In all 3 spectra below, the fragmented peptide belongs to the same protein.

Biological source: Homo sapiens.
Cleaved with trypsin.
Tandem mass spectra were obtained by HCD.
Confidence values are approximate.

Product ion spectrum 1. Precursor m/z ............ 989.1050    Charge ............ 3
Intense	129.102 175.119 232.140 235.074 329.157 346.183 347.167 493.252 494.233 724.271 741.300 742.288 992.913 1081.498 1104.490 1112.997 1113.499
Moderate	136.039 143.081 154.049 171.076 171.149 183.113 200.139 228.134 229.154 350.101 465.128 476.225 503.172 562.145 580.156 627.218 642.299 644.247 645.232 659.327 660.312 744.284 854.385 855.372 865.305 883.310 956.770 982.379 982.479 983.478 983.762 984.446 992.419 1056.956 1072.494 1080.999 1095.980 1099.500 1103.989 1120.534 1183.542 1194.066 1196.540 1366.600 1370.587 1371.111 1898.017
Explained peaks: b2-CH4SO (171.076), y1 (175.119), internal AK (200.139), y2 (232.140), b2 (235.074), y3-NH3 (329.157), y3 (346.183), b3 (350.101), b4 (465.128), y4-NH3 (476.225), y4 (493.252), b5-H2O (562.145), b5 (580.156), y5-NH3 (627.218), y5 (644.247), y6-NH3 (724.271), y6 (741.300), y7 (854.385), y15-NH3++ (855.372), b8-H2O (865.305), b8 (883.310), b9 (982.379), y8 (982.479), b18++ (992.419), b20-H2O++ (1103.989), b20-NH3++ (1104.490), b20++ (1112.997), b20++ isotope (1113.499)
Ranked matches:
1. SM[Oxidation]DDDFGVVKEEISDDNAKLPC[Trioxidation]FNGR - fairly high

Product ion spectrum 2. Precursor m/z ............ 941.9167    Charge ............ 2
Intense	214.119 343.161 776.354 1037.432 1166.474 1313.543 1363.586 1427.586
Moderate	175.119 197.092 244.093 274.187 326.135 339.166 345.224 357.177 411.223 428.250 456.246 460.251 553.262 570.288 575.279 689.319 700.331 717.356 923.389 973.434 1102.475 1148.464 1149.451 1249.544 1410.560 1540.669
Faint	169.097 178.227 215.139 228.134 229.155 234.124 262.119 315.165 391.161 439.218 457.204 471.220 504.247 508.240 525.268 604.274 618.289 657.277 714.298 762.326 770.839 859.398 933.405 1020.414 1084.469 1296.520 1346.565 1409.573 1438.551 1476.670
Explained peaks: y1 (175.119), b2-NH3 (197.092), b2 (214.119), internal IN (228.134), internal NF-CO (234.124), internal NE (244.093), internal NF (262.119), y2 (274.187), a3 (315.165), b3-NH3 (326.135), internal NEI-H2O (339.166), b3 (343.161), y3 (345.224), internal NEI (357.177), internal NFE (391.161), a4 (428.250), b4-NH3 (439.218), b4 (456.246), y4 (460.251), internal NEIN (471.220), internal EINF (504.247), b5-NH3 (553.262), b5 (570.288), y5 (575.279), y11++ (657.277), y6 (689.319), b6-NH3 (700.331), y12++ (714.298), b6 (717.356), y13-NH3++ (762.326), y13++ (770.839), y7 (776.354), y8 (923.389), precursor-NH3++ (933.405), y9-CH4SO (973.434), y9-NH3 (1020.414), y9 (1037.432), y10-CH4SO (1102.475), y10-H2O (1148.464), y10-NH3 (1149.451), y10 (1166.474), y11-CH4SO (1249.544), y11-NH3 (1296.520), y11 (1313.543), y12-CH4SO (1363.586), y12-H2O (1409.573), y12-NH3 (1410.560), y12 (1427.586), y13-CH4SO (1476.670), y13 (1540.669)
Ranked matches:
1. VNEINFENM[Oxidation]SNDDAVR - high

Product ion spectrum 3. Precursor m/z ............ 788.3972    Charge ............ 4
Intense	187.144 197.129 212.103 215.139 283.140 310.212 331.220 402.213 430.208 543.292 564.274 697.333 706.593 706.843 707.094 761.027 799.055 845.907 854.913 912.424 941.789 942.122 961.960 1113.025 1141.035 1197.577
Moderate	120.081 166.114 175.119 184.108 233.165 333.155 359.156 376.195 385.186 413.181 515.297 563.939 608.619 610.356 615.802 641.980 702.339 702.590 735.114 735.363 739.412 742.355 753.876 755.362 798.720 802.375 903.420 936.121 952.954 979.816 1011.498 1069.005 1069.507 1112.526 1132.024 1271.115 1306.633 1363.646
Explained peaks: imm F (120.081), y2++ (166.114), y1 (175.119), internal PN-CO (184.108), a2 (187.144), b2-H2O (197.129), internal PN (212.103), b2 (215.139), internal PNA (283.140), b3-H2O (310.212), y2 (331.220), internal NAF (333.155), internal GSDV (359.156), y6++ (376.195), internal PNAF (430.208), internal PNAFI (543.292), y14+++ (608.619), b6 (610.356), y10++ (615.802), y11++ (697.333), y24++++ (706.593), y24++++ isotope (706.843), y24++++ 2nd isotope (707.094), b7-H2O (739.412), y12++ (753.876), y19+++ (761.027), y20+++ (798.720), y20+++ isotope (799.055), y13-H2O++ (845.907), y13++ (854.913), y14-H2O++ (903.420), y14++ (912.424), y24+++ (941.789), y24+++ isotope (942.122), y15-H2O++ (952.954), y15++ (961.960), y16++ (1011.498), y17++ (1069.005), y17++ isotope (1069.507), y18++ (1112.526), y18++ isotope (1113.025), y19-H2O++ (1132.024), y19++ (1141.035), y20++ (1197.577), y21++ (1271.115), y22++ (1306.633), y23++ (1363.646)
Ranked matches:
1. ITIPNAFIGSDVVDW[Oxidation]LYHNVEGFTDRR - fairly high

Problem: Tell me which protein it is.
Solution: Segment polarity protein dishevelled homolog DVL-3 (DVL3, Q92997).

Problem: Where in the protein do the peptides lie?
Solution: SMDDDFGVVKEEISDDNAKLPCFNGR (48-73), VNEINFENMSNDDAVR (302-317), ITIPNAFIGSDVVDWLYHNVEGFTDRR (436-462).

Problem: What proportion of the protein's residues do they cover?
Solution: Covered residues: 69/716 (10%).